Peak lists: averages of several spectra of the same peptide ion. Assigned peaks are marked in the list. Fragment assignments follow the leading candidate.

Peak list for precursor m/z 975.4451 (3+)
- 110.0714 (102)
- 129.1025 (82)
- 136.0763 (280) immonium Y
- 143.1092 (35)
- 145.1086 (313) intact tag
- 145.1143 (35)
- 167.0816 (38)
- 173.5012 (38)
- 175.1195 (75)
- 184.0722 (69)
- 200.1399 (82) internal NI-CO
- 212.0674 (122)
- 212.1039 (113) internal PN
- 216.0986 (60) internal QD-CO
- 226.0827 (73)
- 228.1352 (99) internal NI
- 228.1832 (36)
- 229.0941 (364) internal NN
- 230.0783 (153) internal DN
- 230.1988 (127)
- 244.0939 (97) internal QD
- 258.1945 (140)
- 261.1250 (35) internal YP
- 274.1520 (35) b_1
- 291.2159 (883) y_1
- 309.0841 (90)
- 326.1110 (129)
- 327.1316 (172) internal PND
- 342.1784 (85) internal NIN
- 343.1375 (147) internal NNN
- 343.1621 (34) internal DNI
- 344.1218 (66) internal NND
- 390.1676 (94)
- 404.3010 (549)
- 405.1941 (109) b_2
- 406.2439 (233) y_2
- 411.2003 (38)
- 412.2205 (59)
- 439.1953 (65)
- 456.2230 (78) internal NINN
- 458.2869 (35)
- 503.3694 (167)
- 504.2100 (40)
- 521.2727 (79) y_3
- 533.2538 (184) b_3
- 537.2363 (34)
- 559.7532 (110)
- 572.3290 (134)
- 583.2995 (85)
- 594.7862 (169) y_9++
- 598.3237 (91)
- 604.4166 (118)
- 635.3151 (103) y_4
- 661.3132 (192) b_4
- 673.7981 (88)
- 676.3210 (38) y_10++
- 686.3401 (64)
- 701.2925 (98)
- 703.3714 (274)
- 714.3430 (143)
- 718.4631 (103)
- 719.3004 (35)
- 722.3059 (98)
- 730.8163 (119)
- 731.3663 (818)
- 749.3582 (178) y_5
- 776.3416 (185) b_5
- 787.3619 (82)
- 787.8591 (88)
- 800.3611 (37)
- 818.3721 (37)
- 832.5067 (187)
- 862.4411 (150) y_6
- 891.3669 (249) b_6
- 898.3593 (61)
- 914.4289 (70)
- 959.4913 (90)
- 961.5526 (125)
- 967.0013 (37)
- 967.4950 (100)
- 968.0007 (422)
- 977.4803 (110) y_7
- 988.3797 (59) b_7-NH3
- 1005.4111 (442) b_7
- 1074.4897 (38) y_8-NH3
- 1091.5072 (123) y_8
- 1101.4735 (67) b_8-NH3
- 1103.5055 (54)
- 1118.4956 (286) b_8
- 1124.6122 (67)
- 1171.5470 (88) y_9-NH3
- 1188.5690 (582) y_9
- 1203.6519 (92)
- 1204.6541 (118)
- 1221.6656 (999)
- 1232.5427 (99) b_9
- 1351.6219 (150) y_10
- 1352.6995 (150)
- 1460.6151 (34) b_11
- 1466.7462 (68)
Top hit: (itraq4)-EMQQDDNINNNIYPNDLNNDDK(itraq4), probability 0.99
PTMs: an iTRAQ 4-plex tag on the N-terminus and an iTRAQ 4-plex tag on K22 | Calculated mass: 2923.3134 Da

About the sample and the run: The analysed material came from Plasmodium falciparum. The experiment used HCD for fragmentation.